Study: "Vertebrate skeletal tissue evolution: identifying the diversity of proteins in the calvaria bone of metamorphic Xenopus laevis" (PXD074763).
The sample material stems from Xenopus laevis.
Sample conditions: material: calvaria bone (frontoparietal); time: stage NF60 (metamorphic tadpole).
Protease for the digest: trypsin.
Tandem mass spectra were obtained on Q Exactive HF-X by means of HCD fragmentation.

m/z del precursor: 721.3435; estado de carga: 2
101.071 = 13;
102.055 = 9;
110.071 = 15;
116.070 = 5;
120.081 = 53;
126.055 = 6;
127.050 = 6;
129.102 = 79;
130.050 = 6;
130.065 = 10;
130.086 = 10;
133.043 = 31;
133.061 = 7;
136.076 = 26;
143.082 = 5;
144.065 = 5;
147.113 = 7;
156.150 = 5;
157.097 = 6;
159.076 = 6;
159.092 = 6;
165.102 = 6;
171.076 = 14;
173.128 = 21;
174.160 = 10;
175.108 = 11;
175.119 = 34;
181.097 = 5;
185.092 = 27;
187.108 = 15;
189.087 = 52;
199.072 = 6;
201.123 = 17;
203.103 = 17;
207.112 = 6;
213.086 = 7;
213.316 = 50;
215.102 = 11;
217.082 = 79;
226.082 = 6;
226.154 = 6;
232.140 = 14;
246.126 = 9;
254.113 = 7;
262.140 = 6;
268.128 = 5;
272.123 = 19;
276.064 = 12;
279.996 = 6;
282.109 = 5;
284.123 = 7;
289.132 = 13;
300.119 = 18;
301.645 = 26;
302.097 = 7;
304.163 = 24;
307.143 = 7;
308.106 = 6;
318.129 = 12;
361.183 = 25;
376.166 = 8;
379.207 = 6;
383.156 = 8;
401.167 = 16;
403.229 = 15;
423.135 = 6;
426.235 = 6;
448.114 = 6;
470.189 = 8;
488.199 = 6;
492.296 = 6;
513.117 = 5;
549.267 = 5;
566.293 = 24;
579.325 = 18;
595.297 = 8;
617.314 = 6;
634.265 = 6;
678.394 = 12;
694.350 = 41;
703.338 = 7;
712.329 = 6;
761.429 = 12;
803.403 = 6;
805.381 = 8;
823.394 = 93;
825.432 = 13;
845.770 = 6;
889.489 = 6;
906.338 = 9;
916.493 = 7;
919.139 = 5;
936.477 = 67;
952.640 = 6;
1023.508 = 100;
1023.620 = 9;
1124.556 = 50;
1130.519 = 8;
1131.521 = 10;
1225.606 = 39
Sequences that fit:
- SETTSLEQYVER 99%
Calculated monoisotopic mass: 1440.6733 Da; Precursor mass error: -0.6 ppm; Matched intensity: 51%; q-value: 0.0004; Precursor neutral mass: 1440.672 Da; Residues whose order the peaks leave open: S1-E2
Assignments: 101.071 [imm Q], 102.055 [imm E], 136.076 [imm Y], 173.128 [internal SL-CO], 175.108 [internal TT-CO], 175.119 [y1], 185.092 [internal TT-H2O], 189.087 [a2], 199.072 [b2-H2O], 201.123 [internal SL], 203.103 [internal TT], 217.082 [b2], 300.119 [b3-H2O], 304.163 [y2], 318.129 [b3], 401.167 [b4-H2O], 403.229 [y3], 488.199 [b5-H2O], 549.267 [y4-NH3], 566.293 [y4], 694.350 [y5], 805.381 [y6-H2O], 823.394 [y6], 936.477 [y7], 1023.508 [y8], 1124.556 [y9], 1225.606 [y10]